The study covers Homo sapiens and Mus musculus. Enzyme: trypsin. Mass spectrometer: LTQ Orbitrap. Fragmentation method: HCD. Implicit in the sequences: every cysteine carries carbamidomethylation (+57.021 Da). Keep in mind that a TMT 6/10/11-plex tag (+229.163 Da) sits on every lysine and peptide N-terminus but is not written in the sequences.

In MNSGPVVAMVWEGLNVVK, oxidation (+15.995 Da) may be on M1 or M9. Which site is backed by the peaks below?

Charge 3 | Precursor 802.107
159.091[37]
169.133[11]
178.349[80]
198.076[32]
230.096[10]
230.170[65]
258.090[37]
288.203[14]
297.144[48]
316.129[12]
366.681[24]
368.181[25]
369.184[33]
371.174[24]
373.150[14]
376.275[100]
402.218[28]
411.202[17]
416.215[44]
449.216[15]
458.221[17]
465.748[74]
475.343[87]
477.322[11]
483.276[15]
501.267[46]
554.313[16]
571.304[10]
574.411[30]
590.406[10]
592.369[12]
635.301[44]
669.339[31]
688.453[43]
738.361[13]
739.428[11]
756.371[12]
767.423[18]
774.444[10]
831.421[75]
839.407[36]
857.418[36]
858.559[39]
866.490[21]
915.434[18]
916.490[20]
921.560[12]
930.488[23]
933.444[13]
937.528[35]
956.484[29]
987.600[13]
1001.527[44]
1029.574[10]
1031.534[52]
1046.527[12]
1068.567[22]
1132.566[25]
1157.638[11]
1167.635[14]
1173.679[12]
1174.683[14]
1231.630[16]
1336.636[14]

For b4 at 635.301, b6 at 831.421 and b8 at 1001.527, M1 gives a match and placement on M9 gives none. The residue carrying it is M1: M[Oxidation]NSGPVVAMVWEGLNVVK.

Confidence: 99%
Identified fragments:
159.091,immonium W
230.170,cleaved tag
373.150,int. WEG
376.275,y1
475.343,y2
571.304,b4-64
574.411,y3
635.301,b4
688.453,y4
767.423,b6-64
831.421,b6
858.559,y6
866.490,b7-64
930.488,b7
937.528,b8-64
987.600,y7
1001.527,b8
1068.567,b9-64
1132.566,b9
1167.635,b10-64
1173.679,y8
1174.683,y8+i
1231.630,b10